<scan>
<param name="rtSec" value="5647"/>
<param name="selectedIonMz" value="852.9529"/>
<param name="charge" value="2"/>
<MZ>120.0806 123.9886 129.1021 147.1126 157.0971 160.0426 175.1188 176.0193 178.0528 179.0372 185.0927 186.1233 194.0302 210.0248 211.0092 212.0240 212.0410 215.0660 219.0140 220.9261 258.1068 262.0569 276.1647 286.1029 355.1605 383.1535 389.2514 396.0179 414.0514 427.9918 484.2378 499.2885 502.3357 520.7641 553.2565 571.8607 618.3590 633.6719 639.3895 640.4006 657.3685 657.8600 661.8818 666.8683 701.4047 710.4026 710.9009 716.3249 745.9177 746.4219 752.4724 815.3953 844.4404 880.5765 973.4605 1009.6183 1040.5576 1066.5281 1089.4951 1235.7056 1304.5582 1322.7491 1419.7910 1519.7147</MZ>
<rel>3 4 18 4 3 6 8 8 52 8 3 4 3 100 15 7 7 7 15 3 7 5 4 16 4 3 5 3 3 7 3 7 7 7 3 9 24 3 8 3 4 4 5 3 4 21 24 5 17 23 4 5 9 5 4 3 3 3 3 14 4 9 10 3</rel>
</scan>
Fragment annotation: 175.1188 is y1 +R | 276.1647 is y2 +T | 389.2514 is y3 +I | 502.3357 is y4 +L | 639.3895 is y5 +H | 752.4724 is y6 +L | 880.5765 is y7 +K | 1009.6183 is y8 +E | 1235.7056 is y10 +PE | 618.3590 is y10²⁺ | 1322.7491 is y11 +S | 661.8818 is y11²⁺ | 1419.7910 is y12 +P | 710.4026 is y12²⁺ | 745.9177 is y13²⁺ +A | 215.0660 is b2 +[Acetyl]-GD | 286.1029 is b3 +A | 383.1535 is b4 +P | 701.4047 is y12-H2O²⁺ | 258.1068 is a3 | 355.1605 is a4 | 844.4404 is precursor-NH3²⁺ | 484.2378 is internal PEEK | 710.9009 is y12²⁺ M+1 | 746.4219 is y13²⁺ M+1
Suggested sequence: [Acetyl]-GDAPSPEEKLHLITR (high)
Modified residues: acetylation on the N-terminus
Monoisotopic mass: 1703.8842 Da
Cleavages seen: 12 of 14
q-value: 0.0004
Measured neutral mass: 1703.891 Da
Order taken from the database: G1-D2, P6-E7

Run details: Species listed for the study: Homo sapiens and Mus musculus. Peptides were generated by digestion with trypsin. Mass spectrometer: Q Exactive.